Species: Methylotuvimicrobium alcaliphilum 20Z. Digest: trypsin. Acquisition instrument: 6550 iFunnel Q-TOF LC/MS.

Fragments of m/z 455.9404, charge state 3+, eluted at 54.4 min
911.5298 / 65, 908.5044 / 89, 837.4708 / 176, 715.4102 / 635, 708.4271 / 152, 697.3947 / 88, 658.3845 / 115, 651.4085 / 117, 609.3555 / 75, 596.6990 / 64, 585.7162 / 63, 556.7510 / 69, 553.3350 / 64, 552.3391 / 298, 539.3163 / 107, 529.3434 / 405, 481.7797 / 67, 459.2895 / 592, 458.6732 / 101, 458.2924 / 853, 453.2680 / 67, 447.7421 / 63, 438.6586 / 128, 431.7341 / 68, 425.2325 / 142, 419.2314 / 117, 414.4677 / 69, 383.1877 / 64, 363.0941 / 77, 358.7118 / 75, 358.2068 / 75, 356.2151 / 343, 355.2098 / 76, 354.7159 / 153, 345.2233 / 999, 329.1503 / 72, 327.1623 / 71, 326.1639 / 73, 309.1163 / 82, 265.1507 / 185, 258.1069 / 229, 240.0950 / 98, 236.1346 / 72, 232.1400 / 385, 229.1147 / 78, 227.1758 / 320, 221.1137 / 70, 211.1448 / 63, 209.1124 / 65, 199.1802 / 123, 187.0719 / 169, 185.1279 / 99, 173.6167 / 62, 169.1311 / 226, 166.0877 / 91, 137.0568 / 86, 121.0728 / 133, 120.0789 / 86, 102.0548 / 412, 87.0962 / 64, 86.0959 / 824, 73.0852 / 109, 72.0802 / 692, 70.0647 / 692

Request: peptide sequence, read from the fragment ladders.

Precursor m/z 455.9404, charge 3+, neutral mass 1364.799 Da.

y series, C-terminal residue first, counted from water plus a proton (19.018):
y2 232.1400: +213.1222 = possibly G + R, or N + V (order not shown)
y3 345.2233: +113.0833 = L/I
y5 529.3434: +184.1201 = possibly A + L/I (order not shown)
y6 658.3845: +129.0411 = E
y7 715.4102: +57.0257 = G
y9 911.5298: +196.1196 = possibly P + V (order not shown)
Delta mass, final y ion to intact peptide (MH+): 454.28 = a gap (residues unknown)

The b ions, taken from the N-terminus, build up from a proton (1.007):
b2 227.1758: +226.1685 = a gap consistent with L/I + L/I
b3 356.2151: +129.0393 = E
b5 552.3391: +196.1240 = possibly P + V (order not shown)
b6 651.4085: +99.0694 = V
b7 708.4271: +57.0186 = G
b8 837.4708: +129.0437 = E
b9 908.5044: +71.0336 = A

From b 356.2151, y 911.5298 and the neutral mass: 99.07 = V
From b 552.3391, y 911.5298 and the neutral mass: 97.05 = P
From b 908.5044, y 345.2233 and the neutral mass: 113.09 = L/I

Reading, N- to C-terminus: (226.1685 Da)EVPVGEALL(213.1222 Da) (unresolved stretches are given as masses). Leu and Ile weigh the same, so both are written L.

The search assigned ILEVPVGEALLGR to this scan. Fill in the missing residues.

IL accounts for the 226.1685 gap (calc. 226.168).
GR accounts for the 213.1222 gap (calc. 213.123).
Total: 1364.803 Da calculated, 1364.799 Da from the precursor.

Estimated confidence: near certain
Assignments: 70.0647 is imm P | 72.0802 is imm V | 86.0959 is imm L/I | 102.0548 is imm E | 185.1279 is internal AL | 187.0719 is internal GE | 199.1802 is a2 | 227.1758 is b2 | 232.1400 is y2 | 240.0950 is internal GEA-H2O | 258.1069 is internal GEA | 345.2233 is y3 | 356.2151 is b3 | 358.2068 is y7++ | 529.3434 is y5 | 552.3391 is b5 | 651.4085 is b6 | 658.3845 is y6 | 697.3947 is y7-H2O | 708.4271 is b7 | 715.4102 is y7 | 837.4708 is b8 | 908.5044 is b9 | 911.5298 is y9